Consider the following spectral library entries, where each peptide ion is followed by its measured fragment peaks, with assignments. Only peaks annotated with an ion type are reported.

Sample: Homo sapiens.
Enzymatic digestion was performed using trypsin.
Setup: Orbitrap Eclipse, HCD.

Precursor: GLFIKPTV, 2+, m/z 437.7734
84.081(31) "K-NH3 immonium"; 86.096(100) "L/I immonium"; 118.086(6) "y1"; 120.080(65) "F immonium";
143.118(71) "a2"; 171.112(19) "b2"; 201.123(24) "y2-H2O"; 214.129(8) "y4-NH3 2+";
219.134(6) "y2"; 316.187(25) "y3"; 318.181(11) "b3"; 352.721(28) "y6 2+";
444.282(20) "y4"; 557.366(18) "y5"; 704.434(33) "y6"
Confidence in the match: 0.99

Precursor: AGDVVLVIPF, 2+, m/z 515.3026
86.096(56) "L/I immonium"; 101.071(4) "a2"; 120.080(23) "F immonium"; 166.086(4) "y1";
185.164(4) "internal-VL-CO"; 213.161(6) "internal-VL"; 244.092(13) "b3"; 263.139(100) "y2";
312.229(5) "internal-VVL"; 315.166(9) "a4"; 343.162(10) "b4"; 376.223(18) "y3";
442.231(11) "b5"; 555.316(12) "b6"; 654.384(20) "b7"; 767.471(12) "b8"
Confidence in the match: 0.99